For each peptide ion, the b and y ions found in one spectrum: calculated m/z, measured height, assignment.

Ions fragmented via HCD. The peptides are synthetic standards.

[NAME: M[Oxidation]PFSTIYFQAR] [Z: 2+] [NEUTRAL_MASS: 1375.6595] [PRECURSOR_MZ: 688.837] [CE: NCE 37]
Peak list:
{175.119, 33} y1
{245.095, 20} b2
{246.156, 11} y2
{374.215, 13} y3
{392.164, 18} b3
{399.219, 2} y6 2+
{479.196, 3} b4
{521.283, 33} y4
{684.346, 82} y5
{797.430, 39} y6
{898.478, 41} y7
{985.510, 100} y8
{1132.579, 38} y9
{1229.631, 17} y10
//

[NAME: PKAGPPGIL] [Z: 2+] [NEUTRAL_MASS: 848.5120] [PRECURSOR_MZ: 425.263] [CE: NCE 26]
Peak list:
{132.102, 49} y1
{226.155, 13} b2
{245.186, 10} y2
{274.663, 2} b6 2+
{297.192, 8} b3
{303.174, 24} b7 2+
{354.214, 4} b4
{359.716, 64} b8 2+
{399.260, 7} y4
{451.266, 7} b5
{496.313, 15} y5
{548.319, 9} b6
{553.334, 3} y6
{605.341, 100} b7
{624.372, 8} y7
{718.425, 80} b8
{752.466, 11} y8
//

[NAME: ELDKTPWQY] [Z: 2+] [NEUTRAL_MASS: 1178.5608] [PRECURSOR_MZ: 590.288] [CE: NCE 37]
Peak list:
{182.081, 100} y1
{243.134, 9} b2
{310.140, 29} y2
{358.161, 3} b3
{486.256, 11} b4
{496.219, 8} y3
{587.304, 30} b5
{593.272, 34} y4
{684.356, 14} b6
{694.320, 11} y5
{870.436, 8} b7
{937.441, 16} y7
//

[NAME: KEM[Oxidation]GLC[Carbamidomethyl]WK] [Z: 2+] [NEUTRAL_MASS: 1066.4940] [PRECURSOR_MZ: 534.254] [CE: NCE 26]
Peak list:
{147.113, 59} y1
{258.145, 9} b2
{333.192, 35} y2
{470.207, 5} y7 2+
{493.223, 28} y3
{575.286, 17} b5
{606.307, 2} y4
{663.328, 32} y5
{735.316, 40} b6
{810.364, 58} y6
{939.406, 100} y7
//

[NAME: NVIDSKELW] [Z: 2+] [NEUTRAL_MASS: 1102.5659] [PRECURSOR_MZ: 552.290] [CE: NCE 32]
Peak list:
{205.097, 37} y1
{214.119, 100} b2
{318.181, 8} y2
{327.203, 14} b3
{445.735, 2} y7 2+
{447.224, 3} y3
{529.262, 1} b5
{575.319, 10} y4
{657.357, 2} b6
{662.351, 37} y5
{777.378, 53} y6
{786.399, 12} b7
{890.462, 81} y7
{899.483, 10} b8
//

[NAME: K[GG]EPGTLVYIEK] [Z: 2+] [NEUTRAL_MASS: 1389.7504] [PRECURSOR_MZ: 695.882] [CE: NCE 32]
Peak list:
{147.113, 5} y1
{276.155, 9} y2
{372.188, 37} b2
{389.239, 6} y3
{510.292, 10} y9 2+
{552.303, 23} y4
{627.310, 1} b5
{651.371, 8} y5
{740.394, 3} b6
{764.455, 4} y6
{839.462, 4} b7
{865.503, 3} y7
{922.524, 6} y8
{1002.525, 5} b8
{1019.577, 100} y9
{1115.609, 1} b9
{1148.620, 4} y10
//

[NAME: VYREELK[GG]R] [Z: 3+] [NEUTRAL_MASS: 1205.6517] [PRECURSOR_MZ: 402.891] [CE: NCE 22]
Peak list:
{175.119, 2} y1
{263.139, 1} b2
{265.674, 1} y3 2+
{339.166, 2} b5 2+
{417.257, 7} y2
{472.767, 22} y6 2+
{516.777, 2} b7 2+
{530.341, 3} y3
{554.299, 100} y7 2+
{677.325, 4} b5
//

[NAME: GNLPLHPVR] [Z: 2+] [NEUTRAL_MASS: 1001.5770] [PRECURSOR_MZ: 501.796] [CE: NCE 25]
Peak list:
{172.072, 39} b2
{175.119, 4} y1
{254.653, 6} y4 2+
{285.156, 20} b3
{359.722, 93} y6 2+
{371.240, 31} y3
{382.208, 3} b4
{416.264, 26} y7 2+
{473.285, 3} y8 2+
{495.293, 3} b5
{508.299, 18} y4
{621.383, 8} y5
{632.352, 16} b6
{718.436, 100} y6
{828.473, 2} b8
{831.520, 4} y7
//

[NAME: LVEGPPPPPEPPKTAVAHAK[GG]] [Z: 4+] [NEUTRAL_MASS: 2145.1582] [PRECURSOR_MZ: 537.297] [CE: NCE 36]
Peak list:
{213.160, 33} b2
{261.156, 28} y1
{332.193, 28} y2
{399.224, 32} b4
{469.252, 23} y3
{496.277, 38} b5
{518.619, 5} y14 3+
{518.799, 16} y9 2+
{540.289, 16} y4
{567.325, 100} y10 2+
{593.329, 24} b6
{680.373, 17} y12 2+
{710.394, 13} y6
{728.899, 94} y13 2+
{777.425, 34} y14 2+
{811.442, 19} y7
{825.952, 16} y15 2+
{874.478, 6} y16 2+
{939.537, 6} y8
{1036.590, 15} y9
{1133.643, 24} y10
{1359.738, 14} y12
//

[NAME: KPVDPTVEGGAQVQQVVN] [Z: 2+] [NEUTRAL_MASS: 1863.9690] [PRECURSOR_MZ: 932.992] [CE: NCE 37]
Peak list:
{133.061, 57} y1
{226.155, 19} b2
{232.129, 49} y2
{325.223, 52} b3
{331.198, 4} y3
{440.250, 100} b4
{459.256, 5} y4
{462.245, 12} b9 2+
{490.756, 39} b10 2+
{526.275, 43} b11 2+
{537.303, 6} b5
{587.315, 2} y5
{590.304, 56} b12 2+
{638.351, 21} b6
{639.838, 23} b13 2+
{703.867, 7} b14 2+
{737.419, 66} b7
{767.897, 9} b15 2+
{866.462, 48} b8
{923.483, 23} b9
{980.505, 44} b10
{1051.542, 78} b11
{1179.600, 100} b12
{1278.669, 59} b13
{1406.727, 21} b14
{1534.786, 3} b15
//

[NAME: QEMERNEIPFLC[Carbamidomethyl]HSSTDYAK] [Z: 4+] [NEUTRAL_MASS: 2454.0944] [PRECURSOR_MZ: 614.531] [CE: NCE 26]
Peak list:
{147.113, 6} y1
{218.150, 3} y2
{258.108, 3} b2
{381.213, 7} y3
{454.709, 3} y8 2+
{459.193, 7} b7 2+
{475.887, 21} y12 3+
{515.735, 3} b8 2+
{591.266, 7} y10 2+
{597.288, 3} y5
{664.801, 6} y11 2+
{684.320, 4} y6
{689.658, 3} y17 3+
{713.327, 100} y12 2+
{733.338, 11} y18 3+
{769.869, 3} y13 2+
{776.353, 4} y19 3+
{908.411, 4} y8
{917.378, 7} b7
{1030.462, 3} b8
{1068.442, 4} y9
{1181.526, 1} y10
//

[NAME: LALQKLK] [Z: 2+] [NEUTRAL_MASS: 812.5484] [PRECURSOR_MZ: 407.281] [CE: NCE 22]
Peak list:
{147.113, 9} y1
{185.128, 43} b2
{260.197, 4} y2
{298.213, 4} b3
{315.221, 31} y5 2+
{350.739, 25} y6 2+
{388.292, 7} y3
{426.271, 3} b4
{516.350, 24} y4
{554.366, 4} b5
{629.434, 100} y5
{667.450, 9} b6
{700.472, 54} y6
//